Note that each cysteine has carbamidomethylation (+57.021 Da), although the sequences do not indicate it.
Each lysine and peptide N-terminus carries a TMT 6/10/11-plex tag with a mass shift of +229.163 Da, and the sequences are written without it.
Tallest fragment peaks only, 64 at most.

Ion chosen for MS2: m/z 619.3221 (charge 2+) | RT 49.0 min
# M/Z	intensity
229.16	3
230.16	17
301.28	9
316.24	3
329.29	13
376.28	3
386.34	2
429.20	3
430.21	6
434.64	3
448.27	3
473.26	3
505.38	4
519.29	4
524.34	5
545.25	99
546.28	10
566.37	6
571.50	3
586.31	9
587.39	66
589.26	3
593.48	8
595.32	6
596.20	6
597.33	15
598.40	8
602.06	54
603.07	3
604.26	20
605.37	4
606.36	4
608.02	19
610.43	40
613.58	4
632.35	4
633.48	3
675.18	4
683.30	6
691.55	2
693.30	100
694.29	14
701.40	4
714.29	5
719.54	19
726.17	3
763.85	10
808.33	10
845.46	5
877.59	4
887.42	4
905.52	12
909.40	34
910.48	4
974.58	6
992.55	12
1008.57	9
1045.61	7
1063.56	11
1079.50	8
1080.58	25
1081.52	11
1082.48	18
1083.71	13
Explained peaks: 519.29 is y4; 606.36 is y5; 693.30 is y6; 808.33 is y7; 909.40 is y8; 329.29 is b1; 430.21 is b2; 545.25 is b3; 632.35 is b4; 719.54 is b5; 905.52 is b6; 992.55 is b7; 1063.56 is b8; 229.16 is y2-NH3; 316.24 is y3-NH3; 589.26 is y5-NH3; 701.40 is b5-H2O; 887.42 is b6-H2O; 974.58 is b7-H2O; 1045.61 is b8-H2O; 301.28 is a1; 610.43 is parent-H2O²⁺; 546.28 is b3 13C; 694.29 is y6 13C; 910.48 is y8 13C
Peptide: VTDSSWSAR (secure)
Modified residues: only the fixed ones
Theoretical neutral mass: 1236.6302 Da
Intensity explained: 52%
Bonds covered: 8 of 8
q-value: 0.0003
From protein: Galectin-3-binding protein (LGALS3BP, Q08380)
Location: 418-426
Organism: Homo sapiens
Peptide ends: one end was not made by the enzyme
Order taken from the database: none

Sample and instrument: Species: Homo sapiens. Sample details: material: bronchoalveolar lavage fluid supernatant; mixed groups: active TB pretreatment and end of treatment in one TMT set; extract: albumin and IgG depleted, C18 StageTip fractionated peptides; fraction: fraction 4. Proteins were digested with trypsin. Instrument: Orbitrap Fusion Lumos (fragmentation by CID). MS2 resolution: low (0.5 m/z tolerance).